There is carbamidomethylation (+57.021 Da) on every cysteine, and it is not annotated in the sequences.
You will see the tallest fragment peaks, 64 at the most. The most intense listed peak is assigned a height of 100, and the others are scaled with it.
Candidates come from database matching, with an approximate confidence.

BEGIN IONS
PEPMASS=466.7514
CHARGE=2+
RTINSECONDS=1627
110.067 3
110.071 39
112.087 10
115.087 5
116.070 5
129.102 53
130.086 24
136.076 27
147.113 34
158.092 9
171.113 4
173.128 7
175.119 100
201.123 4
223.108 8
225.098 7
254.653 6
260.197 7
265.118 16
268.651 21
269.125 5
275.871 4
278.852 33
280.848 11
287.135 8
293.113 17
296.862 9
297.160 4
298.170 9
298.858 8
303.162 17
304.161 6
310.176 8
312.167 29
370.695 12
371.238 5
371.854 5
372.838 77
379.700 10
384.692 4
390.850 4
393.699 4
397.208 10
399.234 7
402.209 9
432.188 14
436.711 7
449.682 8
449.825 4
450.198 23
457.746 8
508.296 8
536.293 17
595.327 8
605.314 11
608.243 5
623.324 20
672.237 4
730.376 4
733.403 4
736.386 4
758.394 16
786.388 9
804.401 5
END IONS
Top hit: REIHSYK [moderate, 80%] or something unlisted [very weak, 20%]
Peak annotations: imm. H at 110.071; imm. R-NH3 at 112.087; y1-H2O at 129.102; y1-NH3 at 130.086; imm. Y at 136.076; y1 at 147.113; b4(2+) at 268.651; b2-NH3 at 269.125; b5-H2O(2+) at 303.162; y2 at 310.176; b5(2+) at 312.167; a3 at 371.238; b6-H2O(2+) at 384.692; b6(2+) at 393.699; y3 at 397.208; b3 at 399.234; parent-H2O(2+) at 457.746; a4 at 508.296; b4 at 536.293; a5 at 595.327; b5-H2O at 605.314; b5 at 623.324; a6 at 758.394; b6 at 786.388

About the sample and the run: The specimen is from Dehalobacter restrictus. Digestion: trypsin. The measurements used Orbitrap Exploris 480 as the mass spectrometer and HCD for fragmentation.